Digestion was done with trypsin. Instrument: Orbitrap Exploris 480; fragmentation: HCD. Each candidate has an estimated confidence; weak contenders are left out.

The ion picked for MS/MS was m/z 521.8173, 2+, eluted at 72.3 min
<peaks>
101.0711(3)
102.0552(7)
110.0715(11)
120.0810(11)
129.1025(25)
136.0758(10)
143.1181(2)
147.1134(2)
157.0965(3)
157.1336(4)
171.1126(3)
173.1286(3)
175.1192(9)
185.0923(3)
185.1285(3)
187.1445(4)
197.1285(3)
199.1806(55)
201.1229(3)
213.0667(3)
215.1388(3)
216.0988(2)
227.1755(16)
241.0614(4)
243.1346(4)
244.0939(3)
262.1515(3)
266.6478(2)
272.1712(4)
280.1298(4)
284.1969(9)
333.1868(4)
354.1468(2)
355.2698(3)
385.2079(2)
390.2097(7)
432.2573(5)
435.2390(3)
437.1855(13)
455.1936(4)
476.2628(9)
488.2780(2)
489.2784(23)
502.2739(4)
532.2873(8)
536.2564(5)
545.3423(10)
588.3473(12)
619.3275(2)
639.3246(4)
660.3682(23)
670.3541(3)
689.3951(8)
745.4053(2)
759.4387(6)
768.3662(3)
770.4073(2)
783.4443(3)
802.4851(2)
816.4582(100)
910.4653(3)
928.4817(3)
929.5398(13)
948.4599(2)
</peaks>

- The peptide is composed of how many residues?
  The peptide is 10 residues long.

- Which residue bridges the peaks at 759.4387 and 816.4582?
  Measured gap 57.0195 versus residue mass 57.0215: a match to glycine (G).

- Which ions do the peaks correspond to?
  GV-28 internal = 129.10 | IG-28 internal = 143.12 | GV internal = 157.10 | IG internal = 171.11 | y1 = 175.12 | a2 = 199.18 | b2 = 227.18 | b3 = 284.20 | y3 = 333.19 | IGVD internal = 385.21 | y4 = 432.26 | y5 = 545.34 | y6 = 660.37 | y7 = 759.44 | y8 = 816.46 | y9 = 929.54

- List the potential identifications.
  IIGVDLVSAR
Confidence in the match: high, 99%

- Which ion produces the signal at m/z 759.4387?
  Ion: y7. m/z: 759.4387. Corresponds to the last 7 residues (VDLVSAR), charge 1+.